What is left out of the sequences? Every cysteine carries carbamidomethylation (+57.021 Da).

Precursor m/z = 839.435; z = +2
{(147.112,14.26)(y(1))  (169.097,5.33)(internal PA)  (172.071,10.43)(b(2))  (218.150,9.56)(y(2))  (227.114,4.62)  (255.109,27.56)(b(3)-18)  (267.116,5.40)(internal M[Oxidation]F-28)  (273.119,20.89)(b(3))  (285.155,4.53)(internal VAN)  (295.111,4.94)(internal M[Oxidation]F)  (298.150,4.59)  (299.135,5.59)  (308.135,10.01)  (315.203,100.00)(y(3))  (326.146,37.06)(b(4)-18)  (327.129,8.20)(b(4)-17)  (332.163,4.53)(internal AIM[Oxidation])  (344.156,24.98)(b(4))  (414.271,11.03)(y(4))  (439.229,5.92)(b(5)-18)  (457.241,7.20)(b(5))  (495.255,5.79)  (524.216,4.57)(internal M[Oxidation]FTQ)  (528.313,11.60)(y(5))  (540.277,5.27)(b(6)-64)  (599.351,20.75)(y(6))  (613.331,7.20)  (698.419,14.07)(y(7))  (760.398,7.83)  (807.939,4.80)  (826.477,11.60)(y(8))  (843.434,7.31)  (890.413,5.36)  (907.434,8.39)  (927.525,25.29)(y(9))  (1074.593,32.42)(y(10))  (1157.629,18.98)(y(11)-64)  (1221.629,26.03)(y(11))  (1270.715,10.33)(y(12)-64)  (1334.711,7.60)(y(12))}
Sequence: GNTAIM[Oxidation]FTQVANVPAK
Probability: 99%
Next best: n/a
PTMs: oxidation on M6
Theoretical neutral mass: 1676.8556 Da
Share of listed intensity explained: 87%
Bond coverage: 14 of 15
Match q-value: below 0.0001
Measured neutral mass: 1676.855 Da
Stretches of unproven order: G1-N2

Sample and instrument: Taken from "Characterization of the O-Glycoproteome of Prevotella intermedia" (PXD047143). The sample material stems from Prevotella intermedia ATCC 25611 = DSM 20706. Conditions of this sample: strain: ATCC 25611. The protein sample was treated with trypsin for digestion. Mass spectrometer: Orbitrap Fusion Lumos.